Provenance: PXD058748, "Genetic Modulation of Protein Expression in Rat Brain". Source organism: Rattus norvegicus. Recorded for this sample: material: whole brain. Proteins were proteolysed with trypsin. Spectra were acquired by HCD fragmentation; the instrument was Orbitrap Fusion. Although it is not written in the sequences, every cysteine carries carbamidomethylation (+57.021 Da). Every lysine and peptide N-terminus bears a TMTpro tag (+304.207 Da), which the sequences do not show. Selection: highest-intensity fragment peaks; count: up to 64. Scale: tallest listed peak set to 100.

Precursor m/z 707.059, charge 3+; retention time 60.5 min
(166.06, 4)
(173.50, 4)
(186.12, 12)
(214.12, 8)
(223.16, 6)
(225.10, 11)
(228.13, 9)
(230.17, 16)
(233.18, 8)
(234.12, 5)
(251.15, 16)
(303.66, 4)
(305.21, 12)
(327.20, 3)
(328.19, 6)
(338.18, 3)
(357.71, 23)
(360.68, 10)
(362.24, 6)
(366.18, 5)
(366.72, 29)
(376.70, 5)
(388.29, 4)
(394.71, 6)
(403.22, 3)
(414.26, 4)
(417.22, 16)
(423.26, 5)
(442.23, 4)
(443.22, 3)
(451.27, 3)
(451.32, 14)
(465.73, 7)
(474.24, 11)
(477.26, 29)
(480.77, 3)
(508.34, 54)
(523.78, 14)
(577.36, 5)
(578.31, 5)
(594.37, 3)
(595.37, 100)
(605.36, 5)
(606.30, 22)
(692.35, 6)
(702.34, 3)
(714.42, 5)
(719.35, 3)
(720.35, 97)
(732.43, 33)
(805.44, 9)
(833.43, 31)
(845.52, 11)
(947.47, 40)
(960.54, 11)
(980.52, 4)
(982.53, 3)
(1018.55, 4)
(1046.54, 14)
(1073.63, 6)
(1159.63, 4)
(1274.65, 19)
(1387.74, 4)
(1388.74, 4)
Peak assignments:
  186.12 internal-NV-CO
  214.12 internal-NV
  223.16 internal-LH-CO
  225.10 internal-HS
  228.13 internal-NI
  251.15 internal-LH
  305.21 whole tag
  327.20 internal-INV
  328.19 internal-VLD
  338.18 internal-LHS
  357.71 y4-H2O(2+)
  362.24 b1
  366.18 internal-DLH
  366.72 y4(2+)
  414.26 y5-H2O(2+)
  423.26 y5(2+)
  442.23 internal-NVLD
  451.32 y1
  477.26 b2
  480.77 y6(2+)
  508.34 y2
  577.36 y3-H2O
  578.31 a3
  595.37 y3
  606.30 b3
  692.35 a4
  702.34 b4-H2O
  714.42 y4-H2O
  720.35 b4
  732.43 y4
  805.44 a5
  833.43 b5
  845.52 y5
  947.47 b6
  960.54 y6
  1018.55 a7
  1046.54 b7
  1073.63 y7
  1159.63 b8
  1274.65 b9
  1387.74 b10
  1388.74 b10 isotope
Interpretation: GDENINVLDLHSGK
Estimated confidence: near certain
Modified residues: only the fixed ones
Bonds covered: 13 of 13